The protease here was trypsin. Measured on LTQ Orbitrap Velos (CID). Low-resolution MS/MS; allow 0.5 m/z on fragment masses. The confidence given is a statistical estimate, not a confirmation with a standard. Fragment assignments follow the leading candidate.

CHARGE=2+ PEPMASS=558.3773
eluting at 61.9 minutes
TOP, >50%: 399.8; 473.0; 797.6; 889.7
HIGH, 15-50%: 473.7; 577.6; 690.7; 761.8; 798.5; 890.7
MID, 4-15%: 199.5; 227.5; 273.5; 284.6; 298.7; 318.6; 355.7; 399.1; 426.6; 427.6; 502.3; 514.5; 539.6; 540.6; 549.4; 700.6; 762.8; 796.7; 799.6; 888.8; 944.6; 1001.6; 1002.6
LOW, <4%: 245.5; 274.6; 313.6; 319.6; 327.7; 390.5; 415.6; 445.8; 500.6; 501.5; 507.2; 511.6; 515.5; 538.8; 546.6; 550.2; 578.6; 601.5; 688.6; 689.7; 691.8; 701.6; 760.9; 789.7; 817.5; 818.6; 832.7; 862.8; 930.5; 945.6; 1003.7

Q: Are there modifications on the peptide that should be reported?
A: Yes, the peptide is modified: a heavy SILAC label on K11.

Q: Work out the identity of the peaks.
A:
* 577.6 = y5
* 690.7 = y6 +L
* 761.8 = y7 +A
* 832.7 = y8 +A
* 889.7 = y9 +G
* 502.3 = y10 2+ +L
* 227.5 = b2 +LL
* 284.6 = b3 +G
* 426.6 = b5 +AA
* 539.6 = b6 +L
* 862.8 = b9 +PLL
* 199.5 = a2
* 511.6 = a6
* 549.4 = precursor-H2O 2+
* 540.6 = b6 isotope
* 578.6 = y5 isotope
* 691.8 = y6 isotope
* 762.8 = y7 isotope
* 890.7 = y9 isotope

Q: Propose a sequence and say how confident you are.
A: LLGAALPLLTK[Label:13C(6)], 99%

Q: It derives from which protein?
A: Myb-binding protein 1A (MYBBP1A, Q9BQG0), residues 308 to 318.

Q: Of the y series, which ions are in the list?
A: y5, y6, y7, y8, y9 and y10.

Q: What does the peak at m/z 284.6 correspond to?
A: Assignment for m/z 284.6: b3, i.e. the first 3 residues (LLG), charge 1+.